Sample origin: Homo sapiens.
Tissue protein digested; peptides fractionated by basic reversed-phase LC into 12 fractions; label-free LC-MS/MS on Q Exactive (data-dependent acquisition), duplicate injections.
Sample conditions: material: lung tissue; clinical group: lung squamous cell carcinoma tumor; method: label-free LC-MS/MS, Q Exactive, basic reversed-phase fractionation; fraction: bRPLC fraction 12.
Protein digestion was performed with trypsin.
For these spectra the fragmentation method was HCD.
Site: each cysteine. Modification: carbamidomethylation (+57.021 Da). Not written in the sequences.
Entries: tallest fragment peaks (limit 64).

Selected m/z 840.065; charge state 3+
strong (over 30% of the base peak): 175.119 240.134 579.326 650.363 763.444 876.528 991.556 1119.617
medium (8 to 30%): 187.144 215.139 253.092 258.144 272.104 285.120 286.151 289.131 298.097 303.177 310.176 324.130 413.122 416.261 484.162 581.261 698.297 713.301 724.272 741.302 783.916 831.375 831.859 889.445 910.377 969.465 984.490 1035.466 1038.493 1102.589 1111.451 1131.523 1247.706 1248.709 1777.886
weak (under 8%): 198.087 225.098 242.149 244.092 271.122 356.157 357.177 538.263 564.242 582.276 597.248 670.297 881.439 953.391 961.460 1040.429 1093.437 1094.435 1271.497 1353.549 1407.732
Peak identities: 175.119 = y1 +R; 303.177 = y2 +Q; 416.261 = y3 +L; 579.326 = y4 +Y; 650.363 = y5 +A; 763.444 = y6 +L; 876.528 = y7 +L; 991.556 = y8 +D; 1119.617 = y9 +Q; 1247.706 = y10 +K; 1407.732 = y11 +C; 1777.886 = y15; 889.445 = y15++; 969.465 = y16++ +C; 258.144 = b2 +(carb)-TI; 581.261 = b5 +ADH; 741.302 = b6 +C; 953.391 = b8 +PD; 1111.451 = b10 +SA; 1271.497 = b11 +C; 286.151 = y2-NH3; 1102.589 = y9-NH3; 240.134 = b2-H2O; 1093.437 = b10-H2O; 713.301 = a6; 225.098 = internal DH-CO; 242.149 = internal LQ; 244.092 = internal QD; 253.092 = internal DH; 289.131 = internal CK; 298.097 = internal HC; 324.130 = internal ADH; 357.177 = internal QDL; 413.122 = internal DHC; 484.162 = internal ADHC; 1094.435 = b10-H2O 13C; 1248.709 = y10 13C
Candidates, best first:
1. (carb)-TIADHCPDSACKQDLLAYLQR - almost certain, 99%
Intensity explained: 76%
Source protein: Catenin alpha-1 (CTNNA1, P35221)
Precursor neutral mass: 2517.173 Da
Stretches of unproven order: T1-I2, A3-H5, P7-D8, S9-A10